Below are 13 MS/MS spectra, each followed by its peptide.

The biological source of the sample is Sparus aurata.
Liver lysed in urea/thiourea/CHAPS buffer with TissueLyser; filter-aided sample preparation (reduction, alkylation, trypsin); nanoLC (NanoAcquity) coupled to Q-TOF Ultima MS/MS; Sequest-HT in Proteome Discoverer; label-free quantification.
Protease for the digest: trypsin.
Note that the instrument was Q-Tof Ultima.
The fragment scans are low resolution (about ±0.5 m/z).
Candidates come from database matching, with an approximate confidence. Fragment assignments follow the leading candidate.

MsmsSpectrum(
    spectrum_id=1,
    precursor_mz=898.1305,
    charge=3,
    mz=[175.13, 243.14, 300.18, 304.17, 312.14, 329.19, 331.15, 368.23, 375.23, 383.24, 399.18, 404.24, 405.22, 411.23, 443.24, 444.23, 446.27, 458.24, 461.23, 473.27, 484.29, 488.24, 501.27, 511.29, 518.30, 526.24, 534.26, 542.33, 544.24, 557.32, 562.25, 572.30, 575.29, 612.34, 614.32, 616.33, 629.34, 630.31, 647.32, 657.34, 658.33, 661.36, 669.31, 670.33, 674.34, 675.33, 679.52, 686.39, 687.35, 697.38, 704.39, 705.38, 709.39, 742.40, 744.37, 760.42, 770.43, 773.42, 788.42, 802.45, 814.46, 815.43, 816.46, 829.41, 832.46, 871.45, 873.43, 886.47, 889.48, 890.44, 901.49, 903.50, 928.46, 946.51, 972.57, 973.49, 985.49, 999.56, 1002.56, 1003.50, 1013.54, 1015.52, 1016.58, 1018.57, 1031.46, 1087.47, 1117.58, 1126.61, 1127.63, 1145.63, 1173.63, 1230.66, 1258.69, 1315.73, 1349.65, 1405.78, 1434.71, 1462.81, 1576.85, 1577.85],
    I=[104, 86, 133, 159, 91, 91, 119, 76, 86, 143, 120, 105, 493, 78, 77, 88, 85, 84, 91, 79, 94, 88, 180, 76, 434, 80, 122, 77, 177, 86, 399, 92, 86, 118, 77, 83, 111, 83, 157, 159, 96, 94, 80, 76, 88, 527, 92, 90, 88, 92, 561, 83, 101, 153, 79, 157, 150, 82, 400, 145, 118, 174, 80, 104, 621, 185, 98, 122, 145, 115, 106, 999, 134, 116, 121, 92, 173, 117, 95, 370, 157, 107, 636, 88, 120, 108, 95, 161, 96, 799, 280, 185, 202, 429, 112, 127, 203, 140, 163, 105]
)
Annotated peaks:
304.17	y2
405.22	y3
518.30	y4
704.39	y5
832.46	y6
903.50	y7
1016.58	y8
1145.63	y9
1258.69	y10
1315.73	y11
1462.81	y12
1576.85	y14
312.14	b3
399.18	b4
562.25	b5
675.33	b6
788.42	b7
889.48	b8
946.51	b9
1003.50	b10
1173.63	b12
1230.66	b13
1434.71	b15
501.27	y4-NH3
686.39	y5-H2O
814.46	y6-H2O
815.43	y6-NH3
443.24	y7-H2O++
999.56	y8-NH3
544.24	b5-H2O
657.34	b6-H2O
770.43	b7-H2O
871.45	b8-H2O
928.46	b9-H2O
985.49	b10-H2O
534.26	a5
647.32	a6
175.13	y1 or b2
760.42	y13++ or a7
886.47	y7-NH3 or b18-H2O++
705.38	y5 13C
816.46	y6-NH3 13C
1577.85	y14 13C
Best hit: SSHSYIITGGLGGFGLELAQWLTER
Est. probability: 99%
Formula: C122H186N32O37 | Monoisotopic mass: 2691.3657 Da | Protein: Fatty acid synthase (FASN, A0A671VFH0) | Measured neutral mass: 2691.370 Da

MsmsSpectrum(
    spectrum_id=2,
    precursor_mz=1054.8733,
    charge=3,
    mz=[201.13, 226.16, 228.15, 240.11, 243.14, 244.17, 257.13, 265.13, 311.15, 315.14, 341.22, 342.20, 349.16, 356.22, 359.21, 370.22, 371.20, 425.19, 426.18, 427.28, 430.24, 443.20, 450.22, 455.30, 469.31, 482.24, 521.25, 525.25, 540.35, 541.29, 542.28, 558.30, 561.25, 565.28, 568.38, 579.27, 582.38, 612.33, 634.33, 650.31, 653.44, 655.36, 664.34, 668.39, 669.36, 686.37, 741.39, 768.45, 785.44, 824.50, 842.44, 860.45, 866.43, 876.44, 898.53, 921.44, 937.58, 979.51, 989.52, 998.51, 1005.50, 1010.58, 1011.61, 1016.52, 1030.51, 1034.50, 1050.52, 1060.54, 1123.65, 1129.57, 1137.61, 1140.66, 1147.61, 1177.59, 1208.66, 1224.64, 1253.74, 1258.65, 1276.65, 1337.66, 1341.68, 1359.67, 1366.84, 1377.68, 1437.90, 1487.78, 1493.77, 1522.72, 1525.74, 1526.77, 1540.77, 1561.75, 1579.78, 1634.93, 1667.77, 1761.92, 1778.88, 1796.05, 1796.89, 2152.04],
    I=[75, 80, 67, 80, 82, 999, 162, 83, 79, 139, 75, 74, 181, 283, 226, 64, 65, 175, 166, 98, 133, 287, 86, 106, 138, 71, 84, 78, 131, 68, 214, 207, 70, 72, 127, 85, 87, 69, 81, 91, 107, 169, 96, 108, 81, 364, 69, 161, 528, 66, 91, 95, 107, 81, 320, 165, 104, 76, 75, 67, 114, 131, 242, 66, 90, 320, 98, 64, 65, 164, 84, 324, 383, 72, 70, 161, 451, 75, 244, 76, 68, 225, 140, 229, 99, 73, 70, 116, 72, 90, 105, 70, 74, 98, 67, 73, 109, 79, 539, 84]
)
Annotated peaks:
244.17	y2
359.21	y3
430.24	y4
558.30	y5
686.37	y6
785.44	y7
898.53	y8
1011.61	y9
1140.66	y10
1253.74	y11
1366.84	y12
1437.90	y13
201.13	b2
921.44	b8
1034.50	b9
1147.61	b10
1276.65	b11
1377.68	b12
1540.77	b13
1796.89	b16
2152.04	b19
226.16	y2-H2O
341.22	y3-H2O
540.35	y5-H2O
668.39	y6-H2O
768.45	y7-NH3
1123.65	y10-NH3
371.20	b4-H2O
1016.52	b9-H2O
1129.57	b10-H2O
1258.65	b11-H2O
1359.67	b12-H2O
1522.72	b13-H2O
1579.78	b14-H2O
1778.88	b16-H2O
650.31	a6
Best hit: SLSTEC(cam)KDLIETYGQAIIELLVQQADPK
Est. probability: 99%
Formula: C138H228N34O48S | Monoisotopic mass: 3161.6166 Da | Protein: Prosaposin (PSAP, A0A671YNA5) | Measured neutral mass: 3161.598 Da

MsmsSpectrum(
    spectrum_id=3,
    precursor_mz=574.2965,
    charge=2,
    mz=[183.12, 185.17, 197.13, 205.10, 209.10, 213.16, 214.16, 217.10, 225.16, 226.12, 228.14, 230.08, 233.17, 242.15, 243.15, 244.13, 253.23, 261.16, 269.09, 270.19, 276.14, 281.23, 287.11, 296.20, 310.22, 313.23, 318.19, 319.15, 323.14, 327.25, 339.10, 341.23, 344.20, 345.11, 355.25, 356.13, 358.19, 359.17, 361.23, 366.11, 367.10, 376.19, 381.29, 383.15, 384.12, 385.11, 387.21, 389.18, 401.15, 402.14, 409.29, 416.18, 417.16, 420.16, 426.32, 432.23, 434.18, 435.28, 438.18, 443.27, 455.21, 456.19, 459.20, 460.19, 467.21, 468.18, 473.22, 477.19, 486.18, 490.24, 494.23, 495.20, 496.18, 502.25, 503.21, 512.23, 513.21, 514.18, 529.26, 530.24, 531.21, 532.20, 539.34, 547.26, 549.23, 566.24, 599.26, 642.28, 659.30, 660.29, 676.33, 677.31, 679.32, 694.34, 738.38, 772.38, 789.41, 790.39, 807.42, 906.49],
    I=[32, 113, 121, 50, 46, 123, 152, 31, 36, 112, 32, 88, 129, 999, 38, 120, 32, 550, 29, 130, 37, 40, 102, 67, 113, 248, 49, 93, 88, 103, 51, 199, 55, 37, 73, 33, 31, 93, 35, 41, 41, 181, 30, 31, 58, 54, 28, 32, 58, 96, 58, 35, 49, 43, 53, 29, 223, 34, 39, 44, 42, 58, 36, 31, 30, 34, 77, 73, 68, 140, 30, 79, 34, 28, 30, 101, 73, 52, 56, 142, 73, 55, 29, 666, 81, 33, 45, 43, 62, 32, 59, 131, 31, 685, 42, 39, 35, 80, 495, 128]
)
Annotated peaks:
261.16	y2
376.19	y3
490.24	y4
547.26	y5
694.34	y6
807.42	y7
906.49	y8
242.15	b3
341.23	b4
772.38	b8
244.13	y2-NH3
358.19	y3-H2O
359.17	y3-NH3
473.22	y4-NH3
529.26	y5-H2O
530.24	y5-NH3
676.33	y6-H2O
677.31	y6-NH3
789.41	y7-H2O
790.39	y7-NH3
323.14	b4-H2O
214.16	a3
313.23	a4
Best hit: AGLVLFGNDNK
Est. probability: 99%
Formula: C51H82N14O16 | Monoisotopic mass: 1146.6033 Da | Protein: Aldehyde dehydrogenase 1 family member L1 (ALDH1L1, A0A671UEE5) | Measured neutral mass: 1146.578 Da

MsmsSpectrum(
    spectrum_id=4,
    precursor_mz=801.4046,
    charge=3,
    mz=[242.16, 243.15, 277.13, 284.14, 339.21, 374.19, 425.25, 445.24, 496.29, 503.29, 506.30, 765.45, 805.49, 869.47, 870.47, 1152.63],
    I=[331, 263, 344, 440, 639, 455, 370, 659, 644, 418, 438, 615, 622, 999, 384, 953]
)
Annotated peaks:
425.25	y3
496.29	y4
869.47	y7
1152.63	y10
242.16	b3
765.45	b7
870.47	y7 13C
Best hit: LAGYFNVPLQFPADPFEAMFK
Est. probability: 90%
Formula: C117H164N24O29S | Monoisotopic mass: 2401.1817 Da | Protein: Glutathione S-transferase kappa (gstk1, A0A671WAQ9) | Measured neutral mass: 2401.192 Da

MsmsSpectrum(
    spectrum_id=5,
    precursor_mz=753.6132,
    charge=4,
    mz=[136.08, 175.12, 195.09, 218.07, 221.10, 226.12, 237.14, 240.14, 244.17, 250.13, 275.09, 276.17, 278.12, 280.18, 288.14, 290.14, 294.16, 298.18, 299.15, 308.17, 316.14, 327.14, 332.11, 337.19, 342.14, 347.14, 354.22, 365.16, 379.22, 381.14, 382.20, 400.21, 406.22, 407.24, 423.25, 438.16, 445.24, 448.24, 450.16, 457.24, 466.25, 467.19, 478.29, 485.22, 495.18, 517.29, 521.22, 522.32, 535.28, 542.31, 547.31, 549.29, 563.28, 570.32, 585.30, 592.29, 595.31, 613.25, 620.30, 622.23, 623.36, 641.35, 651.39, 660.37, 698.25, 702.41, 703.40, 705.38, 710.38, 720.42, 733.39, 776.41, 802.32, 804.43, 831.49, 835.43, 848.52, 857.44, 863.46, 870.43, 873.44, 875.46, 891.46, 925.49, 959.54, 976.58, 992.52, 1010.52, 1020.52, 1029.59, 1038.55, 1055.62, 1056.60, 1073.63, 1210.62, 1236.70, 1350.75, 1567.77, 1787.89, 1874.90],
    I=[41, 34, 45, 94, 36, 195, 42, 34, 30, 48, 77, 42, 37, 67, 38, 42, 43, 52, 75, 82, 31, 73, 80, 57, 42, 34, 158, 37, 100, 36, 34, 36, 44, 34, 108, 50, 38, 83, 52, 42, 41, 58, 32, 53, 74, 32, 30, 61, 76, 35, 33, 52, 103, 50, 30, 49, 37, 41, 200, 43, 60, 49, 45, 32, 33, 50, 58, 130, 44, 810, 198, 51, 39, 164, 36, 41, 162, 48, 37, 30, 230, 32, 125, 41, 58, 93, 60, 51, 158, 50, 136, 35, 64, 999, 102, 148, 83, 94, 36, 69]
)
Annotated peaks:
175.12	y1
423.25	y3
522.32	y4
623.36	y5
720.42	y6
848.52	y7
976.58	y8
1073.63	y9
1236.70	y10
1350.75	y11
1567.77	y13
1787.89	y15
1874.90	y16
327.14	b2
563.28	b4
620.30	b5
733.39	b6
804.43	b7
891.46	b8
1038.55	b9
641.35	b12++
406.22	y3-NH3
702.41	y6-H2O
703.40	y6-NH3
959.54	y8-NH3
1055.62	y9-H2O
1056.60	y9-NH3
873.44	b8-H2O
1020.52	b9-H2O
299.15	a2
535.28	a4
592.29	a5
705.38	a6
Best hit: YYVHGIASFVSGYGC(cam)NYPQKPTVFTR
Est. probability: 99%
Formula: C140H199N35O38S | Monoisotopic mass: 3010.4436 Da | Protein: pancreatic elastase (CELA1, A0A671UH98) | Measured neutral mass: 3010.424 Da

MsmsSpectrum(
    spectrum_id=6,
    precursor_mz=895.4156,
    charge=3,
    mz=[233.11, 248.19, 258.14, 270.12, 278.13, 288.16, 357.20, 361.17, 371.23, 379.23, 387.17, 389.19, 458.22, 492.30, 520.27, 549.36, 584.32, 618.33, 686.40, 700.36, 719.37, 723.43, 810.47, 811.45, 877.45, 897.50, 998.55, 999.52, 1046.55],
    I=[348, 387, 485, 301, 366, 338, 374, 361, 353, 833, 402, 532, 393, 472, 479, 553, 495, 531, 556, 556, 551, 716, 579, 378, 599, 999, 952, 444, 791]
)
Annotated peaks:
248.19	y2
492.30	y4
549.36	y5
723.43	y7
810.47	y8
897.50	y9
998.55	y10
278.13	b2
877.45	b7-NH3
1046.55	b9-H2O
379.23	y3 or b3
811.45	y8 13C
999.52	y10 13C
Best hit: YNTWTDIVAWMSSMTSSSSGLMTK
Est. probability: 90%
Formula: C116H178N28O39S3 | Monoisotopic mass: 2683.1968 Da | Protein: Carboxypeptidase B (CPB1, A0A671XNG6) | Measured neutral mass: 2683.225 Da

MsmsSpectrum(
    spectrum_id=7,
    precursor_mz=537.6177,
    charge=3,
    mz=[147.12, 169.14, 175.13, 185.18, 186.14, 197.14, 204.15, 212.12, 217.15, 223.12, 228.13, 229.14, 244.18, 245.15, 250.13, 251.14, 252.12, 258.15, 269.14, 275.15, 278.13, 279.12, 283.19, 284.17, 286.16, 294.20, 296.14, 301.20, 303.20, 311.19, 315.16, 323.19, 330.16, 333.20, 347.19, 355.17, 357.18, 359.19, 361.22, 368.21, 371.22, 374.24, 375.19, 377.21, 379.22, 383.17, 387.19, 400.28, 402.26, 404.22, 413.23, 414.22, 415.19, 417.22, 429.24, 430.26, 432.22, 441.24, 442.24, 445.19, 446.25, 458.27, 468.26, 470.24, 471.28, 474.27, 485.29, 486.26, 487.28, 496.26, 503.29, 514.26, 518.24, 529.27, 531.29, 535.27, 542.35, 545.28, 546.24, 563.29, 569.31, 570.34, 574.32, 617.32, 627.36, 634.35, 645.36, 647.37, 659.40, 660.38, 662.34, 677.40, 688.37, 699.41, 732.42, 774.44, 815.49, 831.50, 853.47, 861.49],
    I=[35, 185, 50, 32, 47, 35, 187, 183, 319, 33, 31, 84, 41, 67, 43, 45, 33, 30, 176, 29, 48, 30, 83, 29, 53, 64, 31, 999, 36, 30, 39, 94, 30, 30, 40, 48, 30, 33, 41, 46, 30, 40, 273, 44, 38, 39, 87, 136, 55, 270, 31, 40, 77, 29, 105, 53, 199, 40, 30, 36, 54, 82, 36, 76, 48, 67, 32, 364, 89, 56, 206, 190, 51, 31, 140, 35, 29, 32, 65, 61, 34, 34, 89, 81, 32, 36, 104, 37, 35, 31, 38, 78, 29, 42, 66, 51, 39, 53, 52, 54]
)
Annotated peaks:
175.13	y1
333.20	y3
574.32	y6
645.36	y7
323.19	y7++
815.49	y9
186.14	b2
301.20	b3
699.41	b7
853.47	b9
229.14	y2-NH3
169.14	b2-NH3
283.19	b3-H2O
Best hit: KGDGLVEPGLASGPSAR
Est. probability: 99%
Formula: C68H115N21O24 | Monoisotopic mass: 1609.8424 Da | Protein: Peroxisomal bifunctional enzyme (EHHADH, A0A671Z256) | Measured neutral mass: 1609.831 Da

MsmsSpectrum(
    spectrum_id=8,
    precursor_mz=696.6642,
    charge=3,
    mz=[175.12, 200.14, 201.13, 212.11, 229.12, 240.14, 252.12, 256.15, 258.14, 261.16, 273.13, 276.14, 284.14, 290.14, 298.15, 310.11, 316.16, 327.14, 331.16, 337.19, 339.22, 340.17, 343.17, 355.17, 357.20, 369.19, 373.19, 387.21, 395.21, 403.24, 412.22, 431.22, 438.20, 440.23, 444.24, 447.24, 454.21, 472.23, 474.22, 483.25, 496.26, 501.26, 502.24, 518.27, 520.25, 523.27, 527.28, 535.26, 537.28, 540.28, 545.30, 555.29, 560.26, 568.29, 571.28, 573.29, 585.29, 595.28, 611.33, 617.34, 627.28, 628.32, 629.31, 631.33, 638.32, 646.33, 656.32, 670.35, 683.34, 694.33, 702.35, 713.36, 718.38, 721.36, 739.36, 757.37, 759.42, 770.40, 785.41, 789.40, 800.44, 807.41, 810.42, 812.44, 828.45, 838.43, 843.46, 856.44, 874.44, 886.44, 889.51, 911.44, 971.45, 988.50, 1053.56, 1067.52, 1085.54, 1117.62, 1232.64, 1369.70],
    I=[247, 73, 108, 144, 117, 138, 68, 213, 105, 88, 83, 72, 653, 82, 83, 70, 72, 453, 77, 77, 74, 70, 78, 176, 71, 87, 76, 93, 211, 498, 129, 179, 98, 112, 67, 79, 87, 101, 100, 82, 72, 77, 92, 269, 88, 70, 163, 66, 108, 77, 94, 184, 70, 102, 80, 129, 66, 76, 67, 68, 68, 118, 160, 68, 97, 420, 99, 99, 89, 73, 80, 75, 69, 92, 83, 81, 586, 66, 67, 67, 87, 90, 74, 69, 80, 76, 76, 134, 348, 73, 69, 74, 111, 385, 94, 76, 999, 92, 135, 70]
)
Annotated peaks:
175.12	y1
290.14	y2
403.24	y3
518.27	y4
646.33	y5
759.42	y6
874.44	y7
988.50	y8
1085.54	y9
1232.64	y10
258.14	b2
373.19	b3
474.22	b4
573.29	b5
670.35	b6
856.44	b7
502.24	b8++
843.46	b14++
273.13	y2-NH3
501.26	y4-NH3
628.32	y5-H2O
629.31	y5-NH3
1067.52	y9-H2O
240.14	b2-H2O
355.17	b3-H2O
555.29	b5-H2O
838.43	b7-H2O
656.32	b11-H2O++
545.30	a5
828.45	a7
Best hit: EKDTVPWFPNDIQDLDR
Est. probability: 99%
Formula: C93H138N24O31 | Monoisotopic mass: 2086.9960 Da | Protein: Phenylalanine-4-hydroxylase (PAH, A0A671WTF0) | Measured neutral mass: 2086.971 Da

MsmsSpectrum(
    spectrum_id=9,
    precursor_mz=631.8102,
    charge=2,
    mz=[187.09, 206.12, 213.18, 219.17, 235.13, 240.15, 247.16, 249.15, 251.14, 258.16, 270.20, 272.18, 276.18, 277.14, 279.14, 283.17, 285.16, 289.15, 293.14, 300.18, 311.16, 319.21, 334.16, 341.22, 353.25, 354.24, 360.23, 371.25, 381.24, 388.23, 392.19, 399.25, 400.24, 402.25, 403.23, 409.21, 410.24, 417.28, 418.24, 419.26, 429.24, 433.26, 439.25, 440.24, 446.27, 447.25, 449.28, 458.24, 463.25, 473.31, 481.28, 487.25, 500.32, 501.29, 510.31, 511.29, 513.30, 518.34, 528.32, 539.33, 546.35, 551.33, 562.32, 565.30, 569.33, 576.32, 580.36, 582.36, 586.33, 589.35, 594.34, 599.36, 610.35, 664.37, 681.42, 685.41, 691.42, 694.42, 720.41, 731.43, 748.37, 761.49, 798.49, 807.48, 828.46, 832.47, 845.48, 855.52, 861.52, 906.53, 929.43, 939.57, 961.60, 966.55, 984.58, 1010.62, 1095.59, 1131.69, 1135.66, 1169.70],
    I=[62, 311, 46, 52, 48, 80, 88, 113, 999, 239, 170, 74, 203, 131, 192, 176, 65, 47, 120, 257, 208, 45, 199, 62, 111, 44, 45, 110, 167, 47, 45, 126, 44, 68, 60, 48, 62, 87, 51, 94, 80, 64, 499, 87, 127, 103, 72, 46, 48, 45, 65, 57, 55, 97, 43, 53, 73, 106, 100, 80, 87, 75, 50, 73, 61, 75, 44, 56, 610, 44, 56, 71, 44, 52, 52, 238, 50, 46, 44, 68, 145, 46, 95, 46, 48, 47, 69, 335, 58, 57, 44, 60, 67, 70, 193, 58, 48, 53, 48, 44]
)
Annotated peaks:
276.18	y2
439.25	y3
586.33	y4
685.41	y5
798.49	y6
855.52	y7
984.58	y8
1131.69	y9
279.14	b2
258.16	y2-H2O
569.33	y4-NH3
419.26	y7-H2O++
966.55	y8-H2O
251.14	a2
440.24	y3 13C
Best hit: MFEGLVFYEK
Est. probability: 99%
Formula: C61H87N11O16S | Monoisotopic mass: 1261.6053 Da | Protein: Glutathione S-transferase rho (LOC115578778, A0A671U177) | Measured neutral mass: 1261.606 Da

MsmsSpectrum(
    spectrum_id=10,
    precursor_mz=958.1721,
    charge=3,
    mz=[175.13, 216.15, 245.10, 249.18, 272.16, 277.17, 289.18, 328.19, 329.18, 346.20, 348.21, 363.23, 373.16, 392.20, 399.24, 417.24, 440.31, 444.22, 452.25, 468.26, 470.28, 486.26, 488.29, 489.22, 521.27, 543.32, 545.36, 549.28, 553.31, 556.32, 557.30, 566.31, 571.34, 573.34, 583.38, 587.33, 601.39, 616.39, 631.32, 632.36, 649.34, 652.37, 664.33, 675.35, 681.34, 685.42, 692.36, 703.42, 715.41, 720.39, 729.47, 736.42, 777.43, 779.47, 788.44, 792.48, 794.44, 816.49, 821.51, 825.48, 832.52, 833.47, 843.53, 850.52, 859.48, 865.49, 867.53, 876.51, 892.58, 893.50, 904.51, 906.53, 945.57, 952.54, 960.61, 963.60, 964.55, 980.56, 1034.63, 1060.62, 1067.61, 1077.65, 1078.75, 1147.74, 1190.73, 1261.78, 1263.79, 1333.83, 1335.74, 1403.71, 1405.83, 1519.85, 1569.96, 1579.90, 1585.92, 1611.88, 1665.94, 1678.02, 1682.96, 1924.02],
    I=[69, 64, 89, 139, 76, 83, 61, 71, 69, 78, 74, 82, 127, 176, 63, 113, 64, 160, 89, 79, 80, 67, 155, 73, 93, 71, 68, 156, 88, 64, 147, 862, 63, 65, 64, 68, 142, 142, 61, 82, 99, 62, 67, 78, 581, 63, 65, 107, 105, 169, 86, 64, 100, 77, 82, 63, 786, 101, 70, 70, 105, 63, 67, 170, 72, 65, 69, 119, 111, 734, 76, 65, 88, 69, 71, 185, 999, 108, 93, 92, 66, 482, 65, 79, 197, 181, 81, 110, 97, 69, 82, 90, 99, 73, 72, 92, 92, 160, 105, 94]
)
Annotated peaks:
175.13	y1
289.18	y2
452.25	y3
566.31	y4
681.34	y5
794.44	y6
893.50	y7
964.55	y8
1077.65	y9
1190.73	y10
1261.78	y11
1678.02	y15
277.17	b2
392.20	b3
521.27	b4
649.34	b5
720.39	b6
417.24	b7++
980.56	b8
1067.61	b9
1611.88	b14
1682.96	b15
272.16	y2-NH3
549.28	y4-NH3
664.33	y5-NH3
777.43	y6-NH3
876.51	y7-NH3
1060.62	y9-NH3
703.42	b6-NH3
816.49	b7-NH3
963.60	b8-NH3
249.18	a2
692.36	a6
1078.75	y9 13C
Best hit: YLDEQALFSKPTFAALLAVLDNYNR
Est. probability: 99%
Formula: C133H202N32O39 | Monoisotopic mass: 2871.4807 Da | Protein: Uridylate-specific endoribonuclease (ENDOU, A0A671TIF3) | Measured neutral mass: 2871.494 Da

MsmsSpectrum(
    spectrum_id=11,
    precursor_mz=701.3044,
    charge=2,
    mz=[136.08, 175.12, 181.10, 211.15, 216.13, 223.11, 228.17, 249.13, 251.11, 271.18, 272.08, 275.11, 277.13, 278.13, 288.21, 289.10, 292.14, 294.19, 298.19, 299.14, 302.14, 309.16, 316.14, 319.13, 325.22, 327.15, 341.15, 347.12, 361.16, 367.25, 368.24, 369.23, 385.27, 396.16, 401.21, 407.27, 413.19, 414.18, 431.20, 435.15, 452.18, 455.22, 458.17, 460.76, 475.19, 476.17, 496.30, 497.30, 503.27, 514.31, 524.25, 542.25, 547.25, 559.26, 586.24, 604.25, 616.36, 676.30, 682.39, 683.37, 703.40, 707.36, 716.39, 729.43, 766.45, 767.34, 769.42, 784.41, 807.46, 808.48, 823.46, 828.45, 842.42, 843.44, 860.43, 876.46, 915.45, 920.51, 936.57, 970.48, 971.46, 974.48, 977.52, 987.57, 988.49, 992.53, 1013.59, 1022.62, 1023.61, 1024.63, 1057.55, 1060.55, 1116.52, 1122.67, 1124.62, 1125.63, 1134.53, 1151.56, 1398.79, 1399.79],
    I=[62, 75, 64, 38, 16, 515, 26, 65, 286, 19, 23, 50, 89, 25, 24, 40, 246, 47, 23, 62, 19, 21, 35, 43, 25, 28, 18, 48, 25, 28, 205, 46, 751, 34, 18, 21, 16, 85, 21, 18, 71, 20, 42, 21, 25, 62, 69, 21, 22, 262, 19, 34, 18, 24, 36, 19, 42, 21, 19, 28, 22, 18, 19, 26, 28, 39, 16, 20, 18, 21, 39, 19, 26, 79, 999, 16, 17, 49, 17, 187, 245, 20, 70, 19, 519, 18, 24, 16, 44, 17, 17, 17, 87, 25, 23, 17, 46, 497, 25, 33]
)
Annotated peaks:
175.12	y1
288.21	y2
385.27	y3
514.31	y4
860.43	y6
988.49	y7
1151.56	y8
251.11	b2
414.18	b3
542.25	b4
367.25	y3-H2O
368.24	y3-NH3
496.30	y4-H2O
683.37	y5-NH3
842.42	y6-H2O
843.44	y6-NH3
970.48	y7-H2O
971.46	y7-NH3
1134.53	y8-NH3
396.16	b3-H2O
524.25	b4-H2O
223.11	a2
136.08	immonium Y
369.23	y3-NH3 13C
Best hit: SYYQC(cam)WEPLR
Est. probability: 99%
Formula: C64H88N16O18S | Monoisotopic mass: 1400.6183 Da | Protein: Homogentisate 1,2-dioxygenase (HGD, A0A671WHY1) | Measured neutral mass: 1400.594 Da

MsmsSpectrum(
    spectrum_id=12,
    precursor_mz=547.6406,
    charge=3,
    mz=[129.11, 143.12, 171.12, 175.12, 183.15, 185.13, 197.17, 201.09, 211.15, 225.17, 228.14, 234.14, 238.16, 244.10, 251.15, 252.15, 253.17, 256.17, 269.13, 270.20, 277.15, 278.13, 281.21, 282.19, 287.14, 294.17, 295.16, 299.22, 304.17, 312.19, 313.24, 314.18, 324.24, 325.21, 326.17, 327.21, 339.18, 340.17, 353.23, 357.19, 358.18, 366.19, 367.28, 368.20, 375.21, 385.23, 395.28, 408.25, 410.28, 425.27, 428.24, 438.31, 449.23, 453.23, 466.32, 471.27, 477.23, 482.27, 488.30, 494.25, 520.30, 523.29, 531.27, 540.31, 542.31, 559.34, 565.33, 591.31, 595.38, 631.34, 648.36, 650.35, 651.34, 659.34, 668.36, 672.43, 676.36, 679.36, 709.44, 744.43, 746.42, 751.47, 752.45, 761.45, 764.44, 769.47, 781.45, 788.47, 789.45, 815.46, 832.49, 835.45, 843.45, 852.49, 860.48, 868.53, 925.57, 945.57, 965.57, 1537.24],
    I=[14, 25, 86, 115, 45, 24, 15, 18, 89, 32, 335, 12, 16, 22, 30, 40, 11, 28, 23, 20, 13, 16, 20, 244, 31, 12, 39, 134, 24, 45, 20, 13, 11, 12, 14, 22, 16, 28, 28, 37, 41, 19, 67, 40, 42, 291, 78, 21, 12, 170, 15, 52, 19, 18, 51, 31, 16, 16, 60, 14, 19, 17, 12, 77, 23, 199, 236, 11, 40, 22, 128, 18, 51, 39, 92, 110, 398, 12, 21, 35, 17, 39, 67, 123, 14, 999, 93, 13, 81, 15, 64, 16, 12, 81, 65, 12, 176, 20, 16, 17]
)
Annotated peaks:
175.12	y1
312.19	y2
425.27	y3
540.31	y4
668.36	y5
781.45	y6
852.49	y7
965.57	y8
385.23	b3
676.36	b5
789.45	b6
395.28	b6++
860.48	b7
295.16	y2-NH3
408.25	y3-NH3
651.34	y5-NH3
252.15	b2-H2O
367.28	b3-H2O
659.34	b5-NH3
357.19	a3
648.36	a5
761.45	a6
Best hit: RLDYQIALQDLHR
Est. probability: 99%
Formula: C72H117N23O21 | Monoisotopic mass: 1639.8794 Da | Measured neutral mass: 1639.900 Da

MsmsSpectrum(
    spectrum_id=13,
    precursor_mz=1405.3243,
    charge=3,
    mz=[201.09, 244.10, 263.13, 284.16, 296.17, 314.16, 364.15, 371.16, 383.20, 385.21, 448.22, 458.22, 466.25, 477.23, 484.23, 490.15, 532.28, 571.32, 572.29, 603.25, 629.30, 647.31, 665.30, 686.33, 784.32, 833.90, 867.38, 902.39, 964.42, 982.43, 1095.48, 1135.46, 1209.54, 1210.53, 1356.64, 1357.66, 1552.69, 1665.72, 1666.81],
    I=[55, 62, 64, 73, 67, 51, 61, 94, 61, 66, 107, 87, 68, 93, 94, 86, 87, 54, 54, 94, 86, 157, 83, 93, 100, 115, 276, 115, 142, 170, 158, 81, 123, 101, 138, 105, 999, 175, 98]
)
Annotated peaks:
284.16	y2
385.21	y3
532.28	y4
647.31	y5
867.38	y7
982.43	y8
1095.48	y9
1209.54	y10
1356.64	y11
1552.69	y13
1665.72	y14
201.09	b2
314.16	b3
665.30	b6
629.30	y5-H2O
296.17	b3-H2O
383.20	b4-H2O
484.23	b5-H2O
964.42	y8-H2O or y16++
1210.53	y10 13C
1357.66	y11 13C
1666.81	y14 13C
Best hit: EALSTYGTDSQMTSLLDQMDVYVLPVFNIDGYDFTHK
Est. probability: 90%
Formula: C188H281N43O63S2 | Monoisotopic mass: 4212.9548 Da | Protein: Carboxypeptidase B (CPB1, A0A671XNG6) | Measured neutral mass: 4212.951 Da